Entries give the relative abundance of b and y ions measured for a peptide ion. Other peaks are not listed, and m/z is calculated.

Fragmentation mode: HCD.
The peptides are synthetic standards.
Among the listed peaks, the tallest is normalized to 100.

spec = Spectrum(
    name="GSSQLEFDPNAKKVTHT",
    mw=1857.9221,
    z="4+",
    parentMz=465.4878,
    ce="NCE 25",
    peaks=[(120.066, 93, "y1"), (145.061, 75, "b2"), (232.093, 24, "b3"), (257.124, 99, "y2"), (332.526, 6, "y9^3"), (358.172, 15, "y3"), (360.151, 13, "b4"), (419.891, 3, "y11^3"), (449.759, 1, "y8^2"), (457.241, 5, "y4"), (473.235, 50, "b5"), (498.285, 31, "y9^2"), (500.600, 2, "y13^3"), (555.799, 8, "y10^2"), (572.297, 2, "y15^3"), (585.336, 18, "y5"), (602.278, 24, "b6"), (629.333, 23, "y11^2"), (693.854, 6, "y12^2"), (749.346, 43, "b7"), (750.396, 5, "y13^2"), (751.386, 2, "b14^2"), (864.373, 100, "b8"), (898.510, 9, "y8"), (961.426, 78, "b9"), (995.563, 2, "y9")]
)

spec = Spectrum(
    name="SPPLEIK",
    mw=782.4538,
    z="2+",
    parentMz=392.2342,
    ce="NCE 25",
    peaks=[(147.113, 3, "y1"), (185.092, 26, "b2"), (260.197, 10, "y2"), (300.192, 10, "y5^2"), (348.718, 35, "y6^2"), (389.239, 4, "y3"), (502.324, 5, "y4"), (524.271, 2, "b5"), (599.376, 100, "y5"), (696.429, 3, "y6")]
)

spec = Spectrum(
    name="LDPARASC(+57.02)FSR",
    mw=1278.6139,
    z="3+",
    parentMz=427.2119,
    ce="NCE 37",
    peaks=[(175.119, 23, "y1"), (229.118, 11, "b2"), (262.151, 9, "y2"), (409.219, 11, "y3"), (442.214, 8, "y7^2"), (477.732, 45, "y8^2"), (526.259, 100, "y9^2"), (569.250, 5, "y4"), (583.772, 1, "y10^2"), (656.282, 8, "y5"), (727.319, 20, "y6")]
)

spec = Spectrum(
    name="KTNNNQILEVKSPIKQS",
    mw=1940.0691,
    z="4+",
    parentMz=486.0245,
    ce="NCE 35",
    peaks=[(106.050, 84, "y1"), (230.150, 26, "b2"), (234.108, 45, "y2"), (286.643, 48, "b5^2"), (286.674, 13, "y5^2"), (339.198, 6, "y9^3"), (344.193, 23, "b3"), (350.672, 26, "b6^2"), (362.203, 58, "y3"), (394.237, 10, "y7^2"), (428.242, 6, "b11^3"), (443.771, 23, "y8^2"), (457.253, 6, "b12^3"), (458.236, 35, "b4"), (475.287, 10, "y4"), (508.293, 29, "y9^2"), (564.835, 100, "y10^2"), (572.340, 42, "y5"), (621.377, 23, "y11^2"), (659.372, 55, "y6"), (700.337, 61, "b6"), (787.467, 23, "y7"), (813.421, 13, "b7"), (886.536, 19, "y8"), (1015.578, 16, "y9"), (1128.662, 6, "y10")]
)

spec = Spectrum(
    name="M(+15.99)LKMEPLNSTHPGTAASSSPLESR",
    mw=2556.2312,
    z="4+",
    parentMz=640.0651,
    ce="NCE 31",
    peaks=[(175.119, 10, "y1"), (261.127, 7, "b2"), (262.151, 14, "y2"), (301.169, 50, "y5^2"), (344.685, 7, "y6^2"), (373.682, 13, "b6^2"), (391.194, 18, "y3"), (430.224, 5, "b7^2"), (487.246, 3, "b8^2"), (504.278, 22, "y4"), (520.262, 6, "b4"), (542.266, 6, "b15^3"), (601.330, 100, "y5"), (630.315, 3, "y13^2"), (649.305, 14, "b5"), (649.815, 5, "b11^2"), (688.362, 24, "y6"), (698.342, 3, "b12^2"), (698.844, 3, "y14^2"), (746.358, 6, "b6"), (766.378, 8, "y22^3"), (775.394, 13, "y7"), (812.895, 21, "b15^2"), (848.413, 23, "b16^2"), (849.906, 13, "y17^2"), (859.442, 4, "b7"), (862.427, 10, "y8"), (891.929, 7, "b17^2"), (935.445, 5, "b18^2"), (1004.501, 4, "y10"), (1019.495, 4, "y20^2"), (1298.623, 3, "b11")]
)

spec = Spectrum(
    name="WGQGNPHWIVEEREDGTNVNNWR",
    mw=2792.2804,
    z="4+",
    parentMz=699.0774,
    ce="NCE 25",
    peaks=[(244.108, 11, "b2"), (372.167, 7, "b3"), (482.215, 4, "b8^2"), (589.284, 14, "y4"), (688.353, 7, "y5"), (718.675, 7, "y17^3"), (745.343, 14, "y12^2"), (751.026, 21, "y18^3"), (777.343, 7, "b7"), (802.395, 7, "y6"), (808.048, 36, "y20^3"), (809.864, 11, "y13^2"), (850.734, 21, "y21^3"), (859.398, 25, "y14^2"), (859.905, 21, "b14^2"), (869.741, 100, "y22^3"), (915.940, 25, "y15^2"), (960.465, 7, "y8"), (1008.980, 21, "y16^2"), (1053.475, 7, "b18^2"), (1126.036, 7, "y18^2")]
)

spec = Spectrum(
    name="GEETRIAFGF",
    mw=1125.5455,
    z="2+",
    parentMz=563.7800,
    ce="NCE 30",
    peaks=[(166.086, 85, "y1"), (187.071, 38, "b2"), (223.108, 100, "y2"), (287.135, 1, "b5^2"), (316.114, 3, "b3"), (370.176, 22, "y3"), (379.196, 4, "b7^2"), (441.213, 2, "y4"), (554.297, 2, "y5"), (573.263, 21, "b5"), (686.347, 17, "b6"), (710.398, 12, "y6"), (757.384, 70, "b7"), (811.446, 31, "y7"), (904.452, 77, "b8"), (940.489, 50, "y8"), (961.474, 50, "b9")]
)

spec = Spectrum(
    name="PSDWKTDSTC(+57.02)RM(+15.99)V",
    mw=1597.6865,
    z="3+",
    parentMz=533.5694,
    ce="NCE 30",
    peaks=[(118.086, 2, "y1"), (185.092, 17, "b2"), (265.122, 2, "y2"), (300.119, 17, "b3"), (307.650, 4, "b5^2"), (358.174, 8, "b6^2"), (415.688, 23, "b7^2"), (421.223, 3, "y3"), (459.204, 7, "b8^2"), (486.198, 8, "b4"), (493.208, 2, "y8^2"), (557.255, 13, "y9^2"), (581.253, 15, "y4"), (614.293, 5, "b5"), (650.295, 36, "y10^2"), (667.793, 3, "b11^2"), (682.301, 12, "y5"), (707.808, 31, "y11^2"), (751.324, 100, "y12^2"), (769.333, 24, "y6"), (884.360, 19, "y7"), (985.408, 30, "y8"), (1113.503, 2, "y9")]
)

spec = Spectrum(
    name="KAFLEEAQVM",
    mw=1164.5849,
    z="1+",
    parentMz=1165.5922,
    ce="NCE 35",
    peaks=[(150.058, 9, "y1"), (200.139, 21, "b2"), (249.127, 8, "y2"), (347.208, 42, "b3"), (377.185, 6, "y3"), (460.292, 58, "b4"), (589.334, 79, "b5"), (718.377, 83, "b6"), (789.414, 95, "b7"), (917.473, 100, "b8"), (1016.541, 48, "b9")]
)

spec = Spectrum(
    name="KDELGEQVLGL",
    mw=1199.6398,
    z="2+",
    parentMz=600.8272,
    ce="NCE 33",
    peaks=[(132.102, 100, "y1"), (189.123, 56, "y2"), (244.129, 8, "b2"), (302.207, 14, "y3"), (336.664, 3, "b6^2"), (373.172, 5, "b3"), (400.693, 9, "b7^2"), (401.276, 2, "y4"), (450.227, 4, "b8^2"), (486.256, 9, "b4"), (529.334, 4, "y5"), (535.280, 3, "b10^2"), (543.277, 7, "b5"), (672.320, 15, "b6"), (800.378, 46, "b7"), (899.447, 43, "b8"), (1012.531, 11, "b9"), (1069.552, 6, "b10")]
)

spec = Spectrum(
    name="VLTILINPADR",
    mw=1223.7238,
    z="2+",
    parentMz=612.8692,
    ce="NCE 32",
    peaks=[(175.119, 23, "y1"), (213.160, 46, "b2"), (290.146, 2, "y2"), (314.207, 33, "b3"), (399.727, 2, "y7^2"), (427.292, 12, "b4"), (458.236, 33, "y4"), (540.376, 6, "b5"), (572.279, 62, "y5"), (685.363, 93, "y6"), (798.447, 100, "y7"), (911.531, 31, "y8"), (1012.579, 58, "y9"), (1125.663, 2, "y10")]
)

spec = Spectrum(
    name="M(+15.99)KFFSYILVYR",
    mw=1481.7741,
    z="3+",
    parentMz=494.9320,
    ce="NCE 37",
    peaks=[(175.119, 29, "y1"), (276.138, 7, "b2"), (338.182, 25, "y2"), (423.206, 6, "b3"), (437.251, 53, "y3"), (550.335, 100, "y4"), (570.274, 2, "b4"), (657.307, 7, "b5"), (663.419, 23, "y5"), (820.370, 11, "b6"), (826.482, 3, "y6"), (933.454, 2, "b7")]
)

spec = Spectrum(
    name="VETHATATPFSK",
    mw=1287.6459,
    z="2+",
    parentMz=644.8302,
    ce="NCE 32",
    peaks=[(147.113, 26, "y1"), (229.118, 35, "b2"), (234.145, 65, "y2"), (330.166, 5, "b3"), (381.213, 11, "y3"), (406.201, 2, "b8^2"), (454.727, 5, "b9^2"), (467.225, 22, "b4"), (478.266, 98, "y4"), (480.251, 73, "y9^2"), (530.775, 73, "y10^2"), (538.262, 33, "b5"), (579.314, 18, "y5"), (595.296, 17, "y11^2"), (639.310, 15, "b6"), (650.351, 18, "y6"), (710.347, 18, "b7"), (751.398, 64, "y7"), (811.394, 37, "b8"), (822.436, 100, "y8"), (908.447, 3, "b9"), (959.495, 24, "y9"), (1055.516, 9, "b10"), (1060.542, 17, "y10"), (1142.548, 4, "b11"), (1189.585, 1, "y11")]
)

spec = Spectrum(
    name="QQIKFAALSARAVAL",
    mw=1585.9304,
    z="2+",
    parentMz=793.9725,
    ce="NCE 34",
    peaks=[(132.102, 2, "y1"), (203.139, 3, "y2"), (257.124, 42, "b2"), (370.208, 11, "b3"), (529.346, 2, "y5"), (600.383, 7, "y6"), (607.854, 2, "b11^2"), (645.372, 3, "b5"), (687.415, 20, "y7"), (692.907, 2, "b13^2"), (800.499, 24, "y8"), (871.536, 39, "y9"), (942.573, 69, "y10"), (1089.641, 100, "y11"), (1217.736, 62, "y12"), (1330.821, 32, "y13")]
)